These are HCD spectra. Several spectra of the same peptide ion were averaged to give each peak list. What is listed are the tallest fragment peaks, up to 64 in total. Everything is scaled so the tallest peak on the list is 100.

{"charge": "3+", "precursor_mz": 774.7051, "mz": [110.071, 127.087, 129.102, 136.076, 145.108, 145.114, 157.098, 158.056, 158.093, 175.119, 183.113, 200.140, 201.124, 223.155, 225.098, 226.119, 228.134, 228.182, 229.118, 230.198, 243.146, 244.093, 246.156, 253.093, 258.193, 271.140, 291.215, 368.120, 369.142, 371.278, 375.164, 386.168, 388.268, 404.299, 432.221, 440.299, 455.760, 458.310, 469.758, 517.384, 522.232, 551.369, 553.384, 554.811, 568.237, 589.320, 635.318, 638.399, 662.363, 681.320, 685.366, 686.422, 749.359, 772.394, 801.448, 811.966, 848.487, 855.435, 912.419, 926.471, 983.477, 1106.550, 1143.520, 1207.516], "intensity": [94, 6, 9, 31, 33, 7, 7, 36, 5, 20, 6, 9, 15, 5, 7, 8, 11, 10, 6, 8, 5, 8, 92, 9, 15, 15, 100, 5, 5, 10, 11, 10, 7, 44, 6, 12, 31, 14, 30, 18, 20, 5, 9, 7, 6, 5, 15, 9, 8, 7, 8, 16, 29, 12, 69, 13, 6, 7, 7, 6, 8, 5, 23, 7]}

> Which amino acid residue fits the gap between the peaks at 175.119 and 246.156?
The separation is 71.037, consistent with alanine (A) at residue mass 71.037.

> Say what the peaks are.
Imm-H 110.071, intact tag 145.108, y1-NH3 158.093, y1 175.119, LS-H2O internal 183.113, LS internal 201.124, DH-CO internal 225.098, ID internal 229.118, a1 230.198, y2 246.156, DH internal 253.093, b1 258.193, DDH internal 368.120, b2 371.278, y4 432.221, b3-H2O 440.299, b3 458.310, b7²⁺ 469.758, b4-H2O 553.384, b9²⁺ 554.811, y7-CH4SO 685.366, b5 686.422, y7 749.359, y8-CH4SO 772.394, b6 801.448, y12-CH4SO 1207.516

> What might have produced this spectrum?
(itraq4)-LLSIDDHIGC(cam)AM(ox)SGLM(ox)ADAR (99%)